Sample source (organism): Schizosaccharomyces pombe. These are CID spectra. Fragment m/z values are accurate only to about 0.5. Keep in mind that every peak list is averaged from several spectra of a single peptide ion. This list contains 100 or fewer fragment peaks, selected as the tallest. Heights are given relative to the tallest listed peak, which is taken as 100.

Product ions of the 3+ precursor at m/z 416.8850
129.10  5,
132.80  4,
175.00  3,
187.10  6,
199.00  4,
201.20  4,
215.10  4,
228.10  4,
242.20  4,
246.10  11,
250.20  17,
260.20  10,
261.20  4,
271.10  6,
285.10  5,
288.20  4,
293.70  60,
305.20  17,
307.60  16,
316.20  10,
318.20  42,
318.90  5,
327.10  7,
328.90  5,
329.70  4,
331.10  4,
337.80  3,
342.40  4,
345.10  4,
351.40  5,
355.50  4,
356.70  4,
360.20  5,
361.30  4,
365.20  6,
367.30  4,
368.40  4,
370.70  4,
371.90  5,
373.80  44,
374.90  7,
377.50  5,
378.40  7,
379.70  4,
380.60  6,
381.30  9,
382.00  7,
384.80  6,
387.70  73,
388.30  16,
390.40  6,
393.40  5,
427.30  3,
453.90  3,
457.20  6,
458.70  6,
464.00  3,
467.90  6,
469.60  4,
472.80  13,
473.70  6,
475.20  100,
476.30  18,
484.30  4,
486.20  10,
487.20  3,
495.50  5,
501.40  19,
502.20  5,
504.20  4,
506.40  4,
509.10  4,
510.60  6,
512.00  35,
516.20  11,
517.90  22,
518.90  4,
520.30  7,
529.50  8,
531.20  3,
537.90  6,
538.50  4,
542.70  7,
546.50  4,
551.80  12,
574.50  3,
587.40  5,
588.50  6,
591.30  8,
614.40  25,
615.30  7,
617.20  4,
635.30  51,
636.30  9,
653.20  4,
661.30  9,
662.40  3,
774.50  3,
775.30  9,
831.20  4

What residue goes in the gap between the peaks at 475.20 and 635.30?
Here the gap is 160.10, a match for cysteine (C) with carbamidomethylation with its residue mass of 160.03.

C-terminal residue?
That is lysine (K).

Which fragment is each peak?
305.20 (y3), 475.20 (y5), 635.30 (y6), 318.20 (y6^2), 501.40 (b4), 614.40 (b5), 307.60 (b5^2), 774.50 (b6), 387.70 (b6^2), 472.80 (b8^2), 516.20 (b9^2), 551.80 (b10^2), 476.30 (y5 iso1), 502.20 (b4 iso1), 615.30 (b5 iso1), 636.30 (y6 iso1)

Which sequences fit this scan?
* IHSYIC[+57.0215]GLSAK (0.99)

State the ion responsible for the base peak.
The ion y5 accounts for m/z 475.20: the last 5 residues (GLSAK), charge 1+.

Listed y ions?
y3, y5 and y6.